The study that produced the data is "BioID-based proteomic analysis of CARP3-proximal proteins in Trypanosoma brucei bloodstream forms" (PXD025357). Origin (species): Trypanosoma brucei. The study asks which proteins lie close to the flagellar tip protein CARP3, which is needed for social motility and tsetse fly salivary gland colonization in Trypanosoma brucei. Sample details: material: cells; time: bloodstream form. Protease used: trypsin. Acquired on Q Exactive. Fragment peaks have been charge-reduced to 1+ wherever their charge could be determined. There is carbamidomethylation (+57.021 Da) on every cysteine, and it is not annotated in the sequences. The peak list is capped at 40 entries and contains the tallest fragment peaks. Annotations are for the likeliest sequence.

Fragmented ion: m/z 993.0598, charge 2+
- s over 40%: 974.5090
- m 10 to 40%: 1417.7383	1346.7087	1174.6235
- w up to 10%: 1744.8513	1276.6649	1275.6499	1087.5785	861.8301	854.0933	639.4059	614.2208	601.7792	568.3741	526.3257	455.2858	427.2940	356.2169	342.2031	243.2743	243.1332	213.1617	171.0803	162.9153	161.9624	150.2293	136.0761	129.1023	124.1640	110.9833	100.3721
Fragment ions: 213.1617 (b2), 243.1332 (internal IE), 342.2031 (b3), 356.2169 (internal IEL), 427.2940 (a4), 455.2858 (b4), 568.3741 (b5), 639.4059 (b6), 974.5090 (y8), 1087.5785 (y9), 1174.6235 (y10), 1275.6499 (y11), 1346.7087 (y12), 1417.7383 (y13)
Best hit: VIELLAATSIPLQTSCIR
Certainty: 99%
Modifications: only the fixed ones
Calculated mass: 1984.1027 Da
Intensity explained: 79%
Bond coverage: 9 of 17
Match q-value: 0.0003
Observed mass: 1984.105 Da
Residues the ladder does not order: V1-I2, P11-R18